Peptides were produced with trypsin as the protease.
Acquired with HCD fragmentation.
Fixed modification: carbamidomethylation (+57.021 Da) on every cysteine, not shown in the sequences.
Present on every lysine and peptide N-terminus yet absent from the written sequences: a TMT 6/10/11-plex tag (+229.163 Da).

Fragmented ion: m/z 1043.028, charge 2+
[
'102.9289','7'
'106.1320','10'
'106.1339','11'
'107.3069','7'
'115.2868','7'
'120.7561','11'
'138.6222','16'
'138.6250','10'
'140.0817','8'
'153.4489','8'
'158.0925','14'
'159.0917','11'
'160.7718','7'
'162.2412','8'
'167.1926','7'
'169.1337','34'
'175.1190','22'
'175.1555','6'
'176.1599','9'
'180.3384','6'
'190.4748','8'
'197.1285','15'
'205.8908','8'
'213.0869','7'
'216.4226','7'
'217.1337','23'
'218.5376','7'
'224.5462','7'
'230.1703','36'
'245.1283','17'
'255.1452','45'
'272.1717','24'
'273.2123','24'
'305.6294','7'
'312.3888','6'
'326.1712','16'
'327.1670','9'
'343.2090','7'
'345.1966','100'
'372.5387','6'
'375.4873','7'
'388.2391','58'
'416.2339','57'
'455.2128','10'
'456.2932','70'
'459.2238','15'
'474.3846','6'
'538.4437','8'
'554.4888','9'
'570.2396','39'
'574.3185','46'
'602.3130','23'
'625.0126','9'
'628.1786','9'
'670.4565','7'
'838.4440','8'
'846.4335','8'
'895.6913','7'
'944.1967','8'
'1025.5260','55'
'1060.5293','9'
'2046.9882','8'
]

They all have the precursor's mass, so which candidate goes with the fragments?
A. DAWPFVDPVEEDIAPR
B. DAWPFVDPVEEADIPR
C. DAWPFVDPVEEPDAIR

A, i.e. DAWPFVDPVEEDIAPR. Matched b and y ions: 10 for A, 8 for B and 7 for C.

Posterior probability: 99%
Ions assigned:
158.0925  y1-NH3+
159.0917  immonium W
169.1337  internal PV-CO
175.1190  y1+
197.1285  internal PV
213.0869  internal DP
217.1337  internal PF-CO
230.1703  cleaved tag
245.1283  internal PF
255.1452  y2-NH3+
272.1717  y2+
326.1712  internal PVE
343.2090  y3+
345.1966  b1+
388.2391  a2+
416.2339  b2+
455.2128  internal PVEE
456.2932  y4+
459.2238  internal PFVD
570.2396  internal PVEED
574.3185  a3+
602.3130  b3+
846.4335  b5+
1025.5260  y9+
1060.5293  b7+